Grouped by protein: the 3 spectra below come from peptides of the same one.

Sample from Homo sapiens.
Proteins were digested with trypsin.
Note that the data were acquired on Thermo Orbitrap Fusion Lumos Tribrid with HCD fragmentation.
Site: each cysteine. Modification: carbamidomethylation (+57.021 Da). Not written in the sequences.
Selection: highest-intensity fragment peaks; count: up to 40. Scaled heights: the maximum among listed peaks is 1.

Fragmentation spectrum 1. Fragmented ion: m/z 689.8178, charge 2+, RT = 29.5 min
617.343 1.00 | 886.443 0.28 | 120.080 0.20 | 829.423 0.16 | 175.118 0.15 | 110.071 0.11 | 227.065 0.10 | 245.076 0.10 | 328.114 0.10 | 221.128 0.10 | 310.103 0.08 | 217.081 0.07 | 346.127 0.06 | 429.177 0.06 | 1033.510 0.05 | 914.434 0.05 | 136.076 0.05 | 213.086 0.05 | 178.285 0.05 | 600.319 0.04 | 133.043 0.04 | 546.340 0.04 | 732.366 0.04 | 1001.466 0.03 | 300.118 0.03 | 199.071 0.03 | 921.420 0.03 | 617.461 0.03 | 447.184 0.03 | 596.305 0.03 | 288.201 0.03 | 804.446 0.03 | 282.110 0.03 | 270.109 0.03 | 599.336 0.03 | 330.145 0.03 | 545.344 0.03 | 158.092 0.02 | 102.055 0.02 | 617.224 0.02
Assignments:
175.12  y(1)
288.20  y(2)
617.34  y(5)
732.37  y(6)
829.42  y(7)
886.44  y(8)
1033.51  y(9)
245.08  b(2)
346.13  b(3)
158.09  y(1)-NH3
599.34  y(5)-H2O
600.32  y(5)-NH3
227.07  b(2)-H2O
328.11  b(3)-H2O
102.06  a(1)
217.08  a(2)
213.09  internal-PD
270.11  internal-GPD
330.15  internal-PTM
120.08  imm F
Best match: EDTFGPDPTMIR [secure, 99%]

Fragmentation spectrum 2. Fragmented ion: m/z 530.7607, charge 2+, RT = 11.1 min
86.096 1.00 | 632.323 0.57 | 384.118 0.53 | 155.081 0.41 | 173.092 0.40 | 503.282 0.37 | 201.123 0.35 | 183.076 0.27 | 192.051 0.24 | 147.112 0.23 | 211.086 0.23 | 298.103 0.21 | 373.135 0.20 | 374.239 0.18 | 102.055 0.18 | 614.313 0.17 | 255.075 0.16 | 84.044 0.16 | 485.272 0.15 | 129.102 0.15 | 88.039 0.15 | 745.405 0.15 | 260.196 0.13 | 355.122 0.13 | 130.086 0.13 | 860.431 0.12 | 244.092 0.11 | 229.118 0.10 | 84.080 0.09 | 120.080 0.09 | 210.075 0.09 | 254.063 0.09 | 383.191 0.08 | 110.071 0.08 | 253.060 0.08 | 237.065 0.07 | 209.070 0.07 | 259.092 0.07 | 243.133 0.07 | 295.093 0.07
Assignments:
147.11  y(1)
260.20  y(2)
374.24  y(3)
503.28  y(4)
632.32  y(5)
745.41  y(6)
860.43  y(7)
129.10  y(1)-H2O
130.09  y(1)-NH3
485.27  y(4)-H2O
614.31  y(5)-H2O
183.08  b(2)-H2O
298.10  b(3)-H2O
102.06  a(1)
173.09  a(2)
201.12  internal-DL-CO
229.12  internal-DL
243.13  internal-LE
244.09  internal-EN
259.09  internal-EE
355.12  internal-EEN-H2O
373.14  internal-EEN
84.04  imm E-H2O
84.08  imm K-NH3
86.10  imm L/I
88.04  imm D
Best match: EADLEENIK [secure, 99%]

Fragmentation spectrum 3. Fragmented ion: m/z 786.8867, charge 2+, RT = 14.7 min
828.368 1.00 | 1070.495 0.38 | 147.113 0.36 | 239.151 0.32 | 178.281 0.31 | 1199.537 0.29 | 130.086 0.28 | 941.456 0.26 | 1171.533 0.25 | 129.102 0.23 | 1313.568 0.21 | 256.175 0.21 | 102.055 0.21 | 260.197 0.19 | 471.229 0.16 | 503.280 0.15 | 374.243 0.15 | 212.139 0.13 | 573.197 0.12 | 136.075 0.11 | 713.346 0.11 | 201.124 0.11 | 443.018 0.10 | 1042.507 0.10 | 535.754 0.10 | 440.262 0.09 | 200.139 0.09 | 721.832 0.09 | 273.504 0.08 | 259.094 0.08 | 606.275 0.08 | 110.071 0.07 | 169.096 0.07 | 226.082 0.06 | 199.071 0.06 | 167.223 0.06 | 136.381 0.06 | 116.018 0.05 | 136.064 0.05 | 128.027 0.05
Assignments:
147.11  y(1)
260.20  y(2)
374.24  y(3)
503.28  y(4)
256.18  b(2)
713.35  b(6)
828.37  b(7)
941.46  b(8)
471.23  b(8)^2+
1070.50  b(9)
535.75  b(9)^2+
1199.54  b(10)
1313.57  b(11)
129.10  y(1)-H2O
130.09  y(1)-NH3
1042.51  y(9)-H2O
239.15  b(2)-NH3
259.09  internal-EE
573.20  internal-PCEAD
102.06  imm E
Best match: VRPCEADLEENIK [secure, 99%]

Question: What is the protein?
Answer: CCN family member 2 (CCN2, P29279).

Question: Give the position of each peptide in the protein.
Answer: EDTFGPDPTMIR (185-196), VRPCEADLEENIK (239-251), EADLEENIK (243-251).

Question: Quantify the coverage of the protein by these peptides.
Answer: 25 of 349 amino acid residues (7%).